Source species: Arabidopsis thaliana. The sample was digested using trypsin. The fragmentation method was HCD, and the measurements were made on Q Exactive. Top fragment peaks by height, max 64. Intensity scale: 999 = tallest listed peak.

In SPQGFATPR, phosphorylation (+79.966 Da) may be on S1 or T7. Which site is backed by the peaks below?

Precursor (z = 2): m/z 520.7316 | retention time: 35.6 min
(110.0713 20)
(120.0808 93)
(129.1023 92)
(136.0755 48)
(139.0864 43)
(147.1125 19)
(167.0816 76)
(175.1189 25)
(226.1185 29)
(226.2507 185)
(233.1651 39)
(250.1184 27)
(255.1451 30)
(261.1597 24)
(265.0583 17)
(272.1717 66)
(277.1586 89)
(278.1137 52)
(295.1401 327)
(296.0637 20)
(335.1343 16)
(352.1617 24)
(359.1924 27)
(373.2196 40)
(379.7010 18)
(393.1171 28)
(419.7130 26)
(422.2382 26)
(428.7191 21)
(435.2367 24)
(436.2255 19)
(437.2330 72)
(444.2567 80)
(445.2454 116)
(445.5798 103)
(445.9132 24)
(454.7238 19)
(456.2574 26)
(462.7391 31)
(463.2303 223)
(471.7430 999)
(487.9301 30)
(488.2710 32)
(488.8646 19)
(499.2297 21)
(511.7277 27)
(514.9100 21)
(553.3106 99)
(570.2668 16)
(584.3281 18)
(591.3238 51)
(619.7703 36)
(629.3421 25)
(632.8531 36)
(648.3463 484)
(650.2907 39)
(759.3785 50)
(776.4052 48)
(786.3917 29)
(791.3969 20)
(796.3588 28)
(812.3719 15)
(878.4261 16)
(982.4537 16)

The modification is on S1: S(ph)PQGFATPR. y8++ at 437.2330, y4 at 444.2567 and y6 at 648.3463: consistent with S1, not with T7.

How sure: 99%
Fragment annotation: 175.12 y1 | 272.17 y2 | 373.22 y3 | 444.26 y4 | 591.32 y5 | 648.35 y6 | 776.41 y7 | 437.23 y8++ | 265.06 b2 | 393.12 b3 | 255.15 y2-NH3 | 759.38 y7-NH3 | 379.70 y7-H2O++ | 428.72 y8-NH3++ | 167.08 b2-H3PO4 | 295.14 b3-H3PO4 | 352.16 b4-H3PO4 | 499.23 b5-H3PO4 | 570.27 b6-H3PO4 | 471.74 prec-H3PO4++ | 511.73 prec-H2O++ | 226.12 int(PQ) | 120.08 immonium F